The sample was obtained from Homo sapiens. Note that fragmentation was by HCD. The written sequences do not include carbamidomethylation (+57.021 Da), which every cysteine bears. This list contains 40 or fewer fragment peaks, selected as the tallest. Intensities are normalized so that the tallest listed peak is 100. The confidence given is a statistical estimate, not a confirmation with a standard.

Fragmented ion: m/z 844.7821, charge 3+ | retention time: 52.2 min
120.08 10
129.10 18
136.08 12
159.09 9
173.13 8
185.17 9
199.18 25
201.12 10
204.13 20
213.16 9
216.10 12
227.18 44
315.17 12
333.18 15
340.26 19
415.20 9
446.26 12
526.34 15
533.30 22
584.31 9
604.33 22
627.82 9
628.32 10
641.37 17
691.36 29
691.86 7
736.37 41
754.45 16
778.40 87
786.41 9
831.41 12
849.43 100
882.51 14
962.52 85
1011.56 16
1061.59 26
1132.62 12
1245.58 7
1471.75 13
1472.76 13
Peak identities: y2 +GK at 204.13; y3 +E at 333.18; y4 +L at 446.26; y5 +S at 533.30; y6 +A at 604.33; y7 +S at 691.36; y8 +S at 778.40; y9 +A at 849.43; y10 +L at 962.52; y11 +V at 1061.59; y12 +A at 1132.62; b2 +IL at 227.18; b3 +L at 340.26; b4 +W at 526.34; b5 +D at 641.37; b6 +L at 754.45; b7 +Q at 882.51; b8 +E at 1011.56; b13 at 1471.75; y1-H2O at 129.10; y3-H2O at 315.17; a2 at 199.18; internal-SL-CO at 173.13; internal-VL-CO at 185.17; internal-SL at 201.12; internal-VL at 213.16; internal-SQ at 216.10; internal-LWD at 415.20; immonium W at 159.09
Proposed peptide: ILLWDLQESSSQAVLASSASLEGK (prob. 99%)
Share of listed intensity explained: 83%; Source protein: EARP and GARP complex-interacting protein 1 (EIPR1, Q53HC9); Position in protein: 159-182; Neutral mass: 2531.324 Da; Residues whose order the peaks leave open: S9-Q12, G23-K24